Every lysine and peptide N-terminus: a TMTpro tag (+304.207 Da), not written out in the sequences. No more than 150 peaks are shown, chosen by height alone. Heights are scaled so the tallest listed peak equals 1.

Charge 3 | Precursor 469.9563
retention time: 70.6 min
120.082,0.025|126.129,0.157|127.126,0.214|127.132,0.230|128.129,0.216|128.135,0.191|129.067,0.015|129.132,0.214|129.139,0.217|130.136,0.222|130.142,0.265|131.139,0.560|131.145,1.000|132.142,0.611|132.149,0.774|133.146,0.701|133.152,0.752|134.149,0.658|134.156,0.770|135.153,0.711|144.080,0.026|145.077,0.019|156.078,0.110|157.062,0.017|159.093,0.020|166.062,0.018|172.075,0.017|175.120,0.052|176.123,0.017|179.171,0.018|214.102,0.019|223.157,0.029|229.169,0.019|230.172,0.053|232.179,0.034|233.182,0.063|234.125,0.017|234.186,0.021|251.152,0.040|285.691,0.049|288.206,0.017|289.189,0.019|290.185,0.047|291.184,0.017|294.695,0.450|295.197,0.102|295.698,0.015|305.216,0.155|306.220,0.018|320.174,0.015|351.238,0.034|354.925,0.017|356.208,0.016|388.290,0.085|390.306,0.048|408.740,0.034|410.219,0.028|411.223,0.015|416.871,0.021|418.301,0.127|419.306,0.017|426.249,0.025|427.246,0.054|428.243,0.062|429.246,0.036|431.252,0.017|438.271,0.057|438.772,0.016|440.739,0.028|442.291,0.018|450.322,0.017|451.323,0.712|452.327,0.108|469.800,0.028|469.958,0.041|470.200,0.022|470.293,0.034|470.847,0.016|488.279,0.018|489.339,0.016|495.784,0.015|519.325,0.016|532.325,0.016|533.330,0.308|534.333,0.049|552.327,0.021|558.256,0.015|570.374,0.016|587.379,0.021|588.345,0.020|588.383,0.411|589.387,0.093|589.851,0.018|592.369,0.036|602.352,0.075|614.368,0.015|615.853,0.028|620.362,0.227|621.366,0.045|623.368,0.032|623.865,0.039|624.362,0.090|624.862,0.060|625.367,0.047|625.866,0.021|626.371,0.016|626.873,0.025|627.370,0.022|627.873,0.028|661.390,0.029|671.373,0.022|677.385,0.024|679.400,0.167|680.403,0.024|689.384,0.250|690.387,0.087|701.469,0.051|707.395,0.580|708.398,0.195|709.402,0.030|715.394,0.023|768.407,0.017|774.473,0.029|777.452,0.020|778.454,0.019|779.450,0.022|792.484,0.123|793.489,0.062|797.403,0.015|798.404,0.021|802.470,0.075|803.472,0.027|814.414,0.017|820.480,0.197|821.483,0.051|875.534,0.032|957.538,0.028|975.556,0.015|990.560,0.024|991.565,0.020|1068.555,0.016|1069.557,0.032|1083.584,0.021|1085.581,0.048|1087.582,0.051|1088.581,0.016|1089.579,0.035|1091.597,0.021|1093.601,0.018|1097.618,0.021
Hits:
  LDSSLHK (prob. 99%)
PTMs: only the fixed ones
Chemical formula: C50[13C]14H108N12[15N]4O18
Calculated monoisotopic mass: 1406.8379 Da
Share of listed intensity explained: 85%
Cleavages seen: 6 of 6
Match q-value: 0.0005
Protein match: Sterile alpha motif domain-containing protein 14 (Samd14, Q8K070)
Position in protein: 26-32
Observed mass: 1406.847 Da
Stretches of unproven order: none
Annotated peaks: 131.145 -> reporter ion, 132.149 -> reporter ion, 134.156 -> reporter ion, 133.152 -> reporter ion, 451.323 -> y1, 135.153 -> reporter ion, 133.146 -> reporter ion, 134.149 -> reporter ion, 132.142 -> reporter ion, 707.395 -> b4, 131.139 -> reporter ion, 294.695 -> y2^2+, 588.383 -> y2, 533.330 -> b2, 130.142 -> reporter ion, 689.384 -> b4-18, 127.132 -> reporter ion, 620.362 -> b3, 130.136 -> reporter ion, 129.139 -> reporter ion, 128.129 -> reporter ion, 127.126 -> reporter ion, 129.132 -> reporter ion, 820.480 -> b5, 708.398 -> b4 13C, 128.135 -> reporter ion, 679.400 -> a4, 126.129 -> reporter ion, 305.216 -> tag ion, 418.301 -> b1, 792.484 -> a5, 452.327 -> y1 13C, 295.197 -> y2^2+ 13C, 589.387 -> y2 13C, 690.387 -> b4-18 13C, 602.352 -> b3-18, 802.470 -> b5-18, 793.489 -> a5 13C, 438.271 -> y5^2+, 701.469 -> y3, 821.483 -> b5 13C, 534.333 -> b2 13C, 390.306 -> a1, 621.366 -> b3 13C, 469.958 -> precursor^3+, 251.152 -> internal LH, 592.369 -> a3, 470.293 -> precursor^3+ 13C, 351.238 -> y3^2+, 875.534 -> y5, 709.402 -> b4 13C2, 223.157 -> internal LH-28, 957.538 -> b6, 803.472 -> b5-18 13C, 990.560 -> y6, 680.403 -> a4 13C, 991.565 -> y6 13C, 306.220 -> tag ion 13C, 419.306 -> b1 13C, 570.374 -> y2-18, 438.772 -> y5^2+ 13C, 295.698 -> y2^2+ 13C2, 495.784 -> y6^2+

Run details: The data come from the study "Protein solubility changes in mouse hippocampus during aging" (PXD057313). The biological source of the sample is Mus musculus. Experimental condition: run type: fraction series; material: hippocampus; fraction: 6. The sample was digested using trypsin. The mass spectrometer used was Orbitrap Exploris 480, with HCD as the fragmentation method.